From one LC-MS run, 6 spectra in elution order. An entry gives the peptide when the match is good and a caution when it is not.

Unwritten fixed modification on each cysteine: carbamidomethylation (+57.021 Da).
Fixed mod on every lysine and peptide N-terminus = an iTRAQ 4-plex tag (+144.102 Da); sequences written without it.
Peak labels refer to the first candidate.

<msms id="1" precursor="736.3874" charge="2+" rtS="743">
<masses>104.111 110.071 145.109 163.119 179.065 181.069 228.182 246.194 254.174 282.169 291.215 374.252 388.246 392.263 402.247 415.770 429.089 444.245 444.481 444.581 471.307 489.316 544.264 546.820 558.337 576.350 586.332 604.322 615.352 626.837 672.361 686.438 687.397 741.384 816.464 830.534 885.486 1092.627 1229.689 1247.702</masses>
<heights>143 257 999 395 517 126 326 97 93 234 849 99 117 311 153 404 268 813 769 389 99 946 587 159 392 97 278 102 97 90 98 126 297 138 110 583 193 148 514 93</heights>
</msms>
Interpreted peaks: no assignments
Candidate: none found

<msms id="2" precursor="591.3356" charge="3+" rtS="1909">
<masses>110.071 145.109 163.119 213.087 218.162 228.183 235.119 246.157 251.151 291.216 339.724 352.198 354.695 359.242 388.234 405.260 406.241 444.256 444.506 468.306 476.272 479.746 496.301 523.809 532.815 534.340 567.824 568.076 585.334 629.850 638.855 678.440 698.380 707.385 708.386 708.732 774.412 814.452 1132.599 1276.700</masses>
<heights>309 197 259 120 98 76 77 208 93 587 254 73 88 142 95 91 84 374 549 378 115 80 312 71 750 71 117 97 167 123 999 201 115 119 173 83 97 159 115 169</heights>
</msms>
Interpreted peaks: 638.86: y9^2+, 532.82: y7^2+, 291.22: y1, 468.31: a3, 496.30: b3, 110.07: imm H, 339.72: y3^2+, 246.16: b1, 678.44: y3, 145.11: intact tag, 708.39: b5, 1276.70: y9, 585.33: prec-H2O^3+, 359.24: b2, 629.85: y9-H2O^2+, 213.09: int PD, 707.39: y10^2+, 476.27: y6^2+, 698.38: y10-H2O^2+, 218.16: a1, 388.23: y2-H2O, 251.15: int LH, 354.70: b5^2+, 406.24: y2, 235.12: int HP, 523.81: y7-H2O^2+
Candidate: TLHPDLGTDKDK (high)
From protein: L-lactate dehydrogenase A chain (LDHA, P00338)

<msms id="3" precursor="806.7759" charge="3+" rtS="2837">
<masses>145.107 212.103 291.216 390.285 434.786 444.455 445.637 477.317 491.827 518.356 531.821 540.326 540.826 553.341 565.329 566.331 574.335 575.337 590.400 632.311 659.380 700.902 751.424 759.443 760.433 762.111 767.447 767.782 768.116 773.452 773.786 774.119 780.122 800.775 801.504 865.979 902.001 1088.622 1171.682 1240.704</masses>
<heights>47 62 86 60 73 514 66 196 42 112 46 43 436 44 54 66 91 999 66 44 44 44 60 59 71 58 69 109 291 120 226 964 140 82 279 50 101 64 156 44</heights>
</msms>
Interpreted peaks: 575.34: b8-H3PO4^2+, 774.12: prec-H3PO4^3+, 540.83: b7^2+, 801.50: y6, 477.32: y3, 1171.68: y10, 518.36: b2, 902.00: y16-H3PO4^2+, 291.22: y1, 800.78: prec-H2O^3+, 434.79: b5^2+, 760.43: b12-H3PO4^2+, 590.40: y4, 212.10: int PN, 390.29: y2, 865.98: b14-H3PO4^2+, 145.11: intact tag, 531.82: b7-H2O^2+, 1240.70: y11-H3PO4, 659.38: b10-H3PO4^2+
Candidate: TKPPRPDS[Phospho]PATTPNISVK (very high)
From protein: ETS-related transcription factor Elf-1 (ELF1, P32519)

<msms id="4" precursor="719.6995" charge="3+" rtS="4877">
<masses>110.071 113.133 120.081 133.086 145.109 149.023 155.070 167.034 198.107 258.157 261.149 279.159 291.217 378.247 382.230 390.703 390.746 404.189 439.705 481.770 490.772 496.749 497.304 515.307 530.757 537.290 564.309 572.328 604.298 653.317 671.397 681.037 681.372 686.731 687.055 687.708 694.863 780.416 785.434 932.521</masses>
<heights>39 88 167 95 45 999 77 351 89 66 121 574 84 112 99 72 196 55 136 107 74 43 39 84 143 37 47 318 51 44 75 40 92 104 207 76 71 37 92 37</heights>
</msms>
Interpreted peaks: 572.33: y4, 120.08: imm F, 530.76: b8-H2O^2+, 439.71: b6^2+, 378.25: y2, 785.43: y6, 291.22: y1, 515.31: y3, 671.40: y5, 490.77: b8-H3PO4^2+, 694.86: b11-H3PO4^2+, 258.16: y3^2+, 404.19: b5^2+, 604.30: b9-H2O^2+, 564.31: b9-H3PO4^2+, 145.11: intact tag, 497.30: y3-H2O, 110.07: imm H, 780.42: b6-H3PO4, 932.52: y7
Candidate: RPS[Phospho]QNAISFFNVGHSK (very high)
From protein: Oxysterol-binding protein-related protein 11 (OSBPL11, Q9BXB4)

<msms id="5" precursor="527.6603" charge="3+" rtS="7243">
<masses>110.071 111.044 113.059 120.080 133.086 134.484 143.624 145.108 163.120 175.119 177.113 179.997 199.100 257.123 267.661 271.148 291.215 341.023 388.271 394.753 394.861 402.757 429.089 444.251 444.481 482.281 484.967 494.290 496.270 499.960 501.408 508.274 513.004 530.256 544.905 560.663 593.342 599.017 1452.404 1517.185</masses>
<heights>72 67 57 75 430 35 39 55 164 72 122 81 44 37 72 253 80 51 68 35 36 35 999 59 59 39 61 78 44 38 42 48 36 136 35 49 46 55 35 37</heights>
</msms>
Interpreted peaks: no assignments
Candidate: not identified

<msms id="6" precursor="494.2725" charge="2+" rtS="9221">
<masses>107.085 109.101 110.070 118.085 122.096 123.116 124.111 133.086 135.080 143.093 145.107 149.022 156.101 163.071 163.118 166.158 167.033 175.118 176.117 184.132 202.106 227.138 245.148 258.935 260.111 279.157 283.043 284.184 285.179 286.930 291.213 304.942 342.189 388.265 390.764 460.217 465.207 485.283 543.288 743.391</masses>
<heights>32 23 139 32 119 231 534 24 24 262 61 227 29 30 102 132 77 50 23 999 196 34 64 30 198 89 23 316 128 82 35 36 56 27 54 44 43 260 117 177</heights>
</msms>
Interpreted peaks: no assignments
Candidate: unknown

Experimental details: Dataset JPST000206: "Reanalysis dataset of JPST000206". The specimen is from Homo sapiens. Proteolysis: trypsin. Source instrument: LTQ Orbitrap Velos.